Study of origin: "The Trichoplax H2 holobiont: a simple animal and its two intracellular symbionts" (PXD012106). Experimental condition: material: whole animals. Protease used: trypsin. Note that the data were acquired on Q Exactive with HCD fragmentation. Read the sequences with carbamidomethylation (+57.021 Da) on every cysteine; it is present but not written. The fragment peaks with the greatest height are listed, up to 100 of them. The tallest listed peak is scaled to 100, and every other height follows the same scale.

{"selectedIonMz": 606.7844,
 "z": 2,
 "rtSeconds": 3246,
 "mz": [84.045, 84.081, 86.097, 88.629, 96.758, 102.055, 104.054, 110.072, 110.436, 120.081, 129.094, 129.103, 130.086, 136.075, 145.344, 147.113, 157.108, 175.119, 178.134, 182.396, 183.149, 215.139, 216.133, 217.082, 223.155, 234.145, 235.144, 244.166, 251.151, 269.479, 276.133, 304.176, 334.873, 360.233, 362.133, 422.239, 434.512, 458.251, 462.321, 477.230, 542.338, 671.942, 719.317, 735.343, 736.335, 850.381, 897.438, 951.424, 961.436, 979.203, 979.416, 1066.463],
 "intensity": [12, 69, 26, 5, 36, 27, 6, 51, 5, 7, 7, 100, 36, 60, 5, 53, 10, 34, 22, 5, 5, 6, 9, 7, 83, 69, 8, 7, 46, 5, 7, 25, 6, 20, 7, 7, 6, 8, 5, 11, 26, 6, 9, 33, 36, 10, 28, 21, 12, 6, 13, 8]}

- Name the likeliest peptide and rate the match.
  RFPGYDNESK
Match confidence: very strong

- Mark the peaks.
  147.113 is y_1, 234.145 is y_2, 477.230 is y_4, 304.176 is b_2, 458.251 is b_4, 736.335 is b_6, 850.381 is b_7, 979.416 is b_8, 1066.463 is b_9, 129.103 is y_1-H2O, 130.086 is y_1-NH3, 216.133 is y_2-H2O, 719.317 is b_6-NH3, 951.424 is a_8, 84.045 is immonium E-H2O, 84.081 is immonium K-NH3, 102.055 is immonium E, 120.081 is immonium F, 136.075 is immonium Y

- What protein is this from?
  Large ribosomal subunit protein uL18 (TRIADDRAFT_37180, B3RNF8, Trichoplax adhaerens), residues 179 to 188.